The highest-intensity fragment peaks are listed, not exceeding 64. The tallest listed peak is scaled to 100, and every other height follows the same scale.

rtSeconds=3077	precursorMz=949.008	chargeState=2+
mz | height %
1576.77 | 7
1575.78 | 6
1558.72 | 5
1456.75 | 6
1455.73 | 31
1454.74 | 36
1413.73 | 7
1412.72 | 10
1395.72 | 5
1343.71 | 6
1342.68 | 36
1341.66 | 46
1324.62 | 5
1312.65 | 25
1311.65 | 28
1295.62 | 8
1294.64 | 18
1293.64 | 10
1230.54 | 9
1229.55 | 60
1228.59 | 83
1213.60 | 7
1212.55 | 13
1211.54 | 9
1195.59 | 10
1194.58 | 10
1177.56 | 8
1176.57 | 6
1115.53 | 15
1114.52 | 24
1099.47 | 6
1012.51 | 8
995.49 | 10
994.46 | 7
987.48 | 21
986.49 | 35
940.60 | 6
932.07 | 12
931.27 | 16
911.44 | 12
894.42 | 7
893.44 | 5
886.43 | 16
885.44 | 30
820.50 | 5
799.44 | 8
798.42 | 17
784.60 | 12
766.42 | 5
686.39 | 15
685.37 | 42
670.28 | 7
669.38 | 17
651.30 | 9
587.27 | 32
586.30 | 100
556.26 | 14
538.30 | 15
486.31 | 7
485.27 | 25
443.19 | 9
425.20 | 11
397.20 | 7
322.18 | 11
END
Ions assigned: 322.18: y2 +FR, 485.27: y3 +Y, 586.30: y4 +T, 685.37: y5 +V, 798.42: y6 +L, 885.44: y7 +S, 986.49: y8 +T, 1114.52: y9 +Q, 1228.59: y10 +N, 1341.66: y11 +L, 1454.74: y12 +L, 784.60: y13(2+) +I, 443.19: b4, 556.26: b5 +L, 669.38: b6 +L, 911.44: b8 +NQ, 1012.51: b9 +T, 1099.47: b10 +S, 1212.55: b11 +L, 1311.65: b12 +V, 1412.72: b13 +T, 1575.78: b14 +Y, 1211.54: y10-NH3, 1324.62: y11-NH3, 425.20: b4-H2O, 538.30: b5-H2O, 651.30: b6-H2O, 766.42: b7-NH3, 893.44: b8-H2O, 894.42: b8-NH3, 994.46: b9-H2O, 995.49: b9-NH3, 1194.58: b11-H2O, 1293.64: b12-H2O, 1294.64: b12-NH3, 1395.72: b13-NH3, 1558.72: b14-NH3, 486.31: y3+i, 587.27: y4+i, 670.28: b6+i, 686.39: y5+i, 799.44: y6+i, 886.43: y7+i, 987.48: y8+i, 1115.53: y9+i, 1213.60: b11+i, 1229.55: y10+i, 1295.62: b12-NH3+i, 1312.65: b12+i, 1342.68: y11+i, 1413.73: b13+i, 1455.73: y12+i, 1576.77: b14+i
Top hit: EEAILLNQTSLVTYFR
Assignment confidence: 99%
Other possibilities: none in contention
Bond coverage: 12 of 15
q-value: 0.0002
Precursor neutral mass: 1896.001 Da

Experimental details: Sample conditions: run type: standard; material: synthetic tryptic peptide pool. Mass spectrometer Orbitrap Fusion ETD, fragmentation CID. Fragment masses are of low resolution, good to about 0.5 m/z. Origin: chemical peptide synthesis.